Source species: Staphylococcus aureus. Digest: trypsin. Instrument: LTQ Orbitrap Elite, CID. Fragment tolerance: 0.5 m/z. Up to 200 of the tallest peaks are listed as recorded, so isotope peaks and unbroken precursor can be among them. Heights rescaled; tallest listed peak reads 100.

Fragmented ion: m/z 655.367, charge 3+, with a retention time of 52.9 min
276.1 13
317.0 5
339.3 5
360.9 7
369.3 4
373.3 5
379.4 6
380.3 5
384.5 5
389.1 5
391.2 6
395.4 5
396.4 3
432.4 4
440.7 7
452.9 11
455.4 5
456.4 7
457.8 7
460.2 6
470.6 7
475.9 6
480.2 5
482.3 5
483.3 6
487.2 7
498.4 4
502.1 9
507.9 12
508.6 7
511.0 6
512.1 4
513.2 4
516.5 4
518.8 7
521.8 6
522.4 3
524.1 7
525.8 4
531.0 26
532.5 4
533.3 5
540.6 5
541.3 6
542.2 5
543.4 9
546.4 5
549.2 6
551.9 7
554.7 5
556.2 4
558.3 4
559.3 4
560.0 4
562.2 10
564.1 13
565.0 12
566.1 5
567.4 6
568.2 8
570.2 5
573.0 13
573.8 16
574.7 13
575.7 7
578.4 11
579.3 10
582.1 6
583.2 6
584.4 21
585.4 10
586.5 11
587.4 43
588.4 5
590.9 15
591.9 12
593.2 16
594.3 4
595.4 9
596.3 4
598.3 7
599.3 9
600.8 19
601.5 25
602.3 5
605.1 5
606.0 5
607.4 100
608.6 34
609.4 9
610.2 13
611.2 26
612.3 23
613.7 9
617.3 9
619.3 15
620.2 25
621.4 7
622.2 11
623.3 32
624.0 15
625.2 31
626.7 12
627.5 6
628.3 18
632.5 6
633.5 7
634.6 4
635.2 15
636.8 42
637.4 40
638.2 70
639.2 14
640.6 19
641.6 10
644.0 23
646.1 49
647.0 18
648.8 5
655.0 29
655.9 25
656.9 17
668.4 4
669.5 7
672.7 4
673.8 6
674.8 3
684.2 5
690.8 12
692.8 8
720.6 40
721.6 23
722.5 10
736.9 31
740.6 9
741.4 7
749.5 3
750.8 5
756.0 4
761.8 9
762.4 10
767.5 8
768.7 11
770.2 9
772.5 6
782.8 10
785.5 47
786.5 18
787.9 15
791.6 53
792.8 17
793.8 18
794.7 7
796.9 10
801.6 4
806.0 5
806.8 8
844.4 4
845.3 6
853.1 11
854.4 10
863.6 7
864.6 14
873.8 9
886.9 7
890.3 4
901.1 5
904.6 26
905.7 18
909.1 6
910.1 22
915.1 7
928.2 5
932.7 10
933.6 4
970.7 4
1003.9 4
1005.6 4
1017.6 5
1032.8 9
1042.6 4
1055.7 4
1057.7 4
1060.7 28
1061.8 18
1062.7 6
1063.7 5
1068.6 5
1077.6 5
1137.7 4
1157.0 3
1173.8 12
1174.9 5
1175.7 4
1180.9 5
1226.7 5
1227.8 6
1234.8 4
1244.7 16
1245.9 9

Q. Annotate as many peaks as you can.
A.
y_3 +LIK 373.3
y_5 +PH 607.4
y_6 +L 720.6
y_7 +A 791.6
y_8 +L 904.6
y_8(2+) 452.9
y_9 +Q 1032.8
y_12(2+) +TVF 690.8
b_7 785.5
b_8 +F 932.7
b_9 +Q 1060.7
b_9(2+) 531.0
b_10 +L 1173.8
b_10(2+) 587.4
b_11 +A 1244.7
b_11(2+) 623.3
b_15(2+) 853.1
y_6+i 721.6
b_7+i 786.5
y_7+i 792.8
y_8+i 905.7
b_8+i 933.6
b_9+i 1061.8
b_10+i 1174.9
b_11+i 1245.9

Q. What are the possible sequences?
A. [Gln->pyro-Glu]-QKDTETVFQLALPHLIK
Certainty: high, 99%

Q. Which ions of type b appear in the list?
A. b7, b8, b9, b10, b11 and b15.